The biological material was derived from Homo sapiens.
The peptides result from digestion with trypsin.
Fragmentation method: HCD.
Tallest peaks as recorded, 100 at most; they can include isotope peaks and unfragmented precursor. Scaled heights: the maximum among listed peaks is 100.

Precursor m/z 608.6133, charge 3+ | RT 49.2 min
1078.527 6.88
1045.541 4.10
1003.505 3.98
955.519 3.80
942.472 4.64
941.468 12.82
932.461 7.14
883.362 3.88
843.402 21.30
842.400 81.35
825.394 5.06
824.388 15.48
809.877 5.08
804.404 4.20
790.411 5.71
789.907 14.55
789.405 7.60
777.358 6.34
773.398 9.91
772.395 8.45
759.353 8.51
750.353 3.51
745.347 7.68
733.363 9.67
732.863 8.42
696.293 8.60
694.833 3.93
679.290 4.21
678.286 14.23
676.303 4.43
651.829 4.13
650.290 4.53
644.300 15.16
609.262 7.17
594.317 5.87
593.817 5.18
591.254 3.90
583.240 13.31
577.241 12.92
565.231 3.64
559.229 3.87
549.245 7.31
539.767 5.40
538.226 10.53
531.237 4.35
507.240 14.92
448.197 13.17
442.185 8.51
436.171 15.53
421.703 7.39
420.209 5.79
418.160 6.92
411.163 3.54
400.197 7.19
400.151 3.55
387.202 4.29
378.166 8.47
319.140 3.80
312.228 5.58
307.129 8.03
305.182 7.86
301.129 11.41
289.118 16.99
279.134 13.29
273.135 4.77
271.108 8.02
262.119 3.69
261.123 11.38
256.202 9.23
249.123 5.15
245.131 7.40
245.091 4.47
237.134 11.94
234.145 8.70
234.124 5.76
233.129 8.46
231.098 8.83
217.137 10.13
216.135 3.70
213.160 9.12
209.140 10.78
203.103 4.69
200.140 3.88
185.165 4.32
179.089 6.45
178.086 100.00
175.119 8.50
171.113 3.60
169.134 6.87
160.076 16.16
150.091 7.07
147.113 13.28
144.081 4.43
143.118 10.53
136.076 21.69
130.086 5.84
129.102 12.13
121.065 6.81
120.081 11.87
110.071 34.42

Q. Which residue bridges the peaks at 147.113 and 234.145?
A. The spacing comes out at 87.032. That corresponds to serine (S), residue mass 87.032.

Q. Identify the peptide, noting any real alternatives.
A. {"[Acetyl]-YTEFYHVPTHSDASK": "high, 99%"}

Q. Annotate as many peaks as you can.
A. 178.086 -> a1 | 842.400 -> y8 | 110.071 -> imm. H | 136.076 -> imm. Y | 843.402 -> y8 iso1 | 289.118 -> b2-H2O | 436.171 -> b3 | 824.388 -> y8-H2O | 644.300 -> y6 | 507.240 -> y5 | 583.240 -> b4 | 279.134 -> a2 | 147.113 -> y1 | 448.197 -> int(FYH) | 577.241 -> int(EFYH) | 941.468 -> y9 | 129.102 -> y1-H2O | 237.134 -> int(HV) | 120.081 -> imm. F | 301.129 -> int(YH) | 209.140 -> int(HV-CO) | 538.226 -> int(PTHSD) | 231.098 -> int(TE) | 234.145 -> y2 | 442.185 -> b6++ | 759.353 -> y13++ | 378.166 -> int(TEF) | 307.129 -> b2 | 305.182 -> y3 | 745.347 -> y7 | 421.703 -> y8++ | 400.197 -> int(YHV) | 609.262 -> int(PTHSDA) | 418.160 -> b3-H2O | 1078.527 -> y10 | 179.089 -> a1 iso1 | 130.086 -> y1-NH3 | 420.209 -> y4 | 539.767 -> y10++ | 809.877 -> y14++ | 825.394 -> y8-H2O iso1 | 273.135 -> int(YH-CO) | 203.103 -> int(TE-CO) | 942.472 -> y9 iso1 | 650.290 -> b10-H2O++ | 531.237 -> b8-H2O++ | 694.833 -> y12++ | 883.362 -> b6 | 216.135 -> y2-H2O | 565.231 -> b4-H2O | 411.163 -> int(HSDA) | 750.353 -> y13-H2O++

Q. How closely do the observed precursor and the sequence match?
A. We calculate m/z 608.6127, so the error is +1.0 ppm.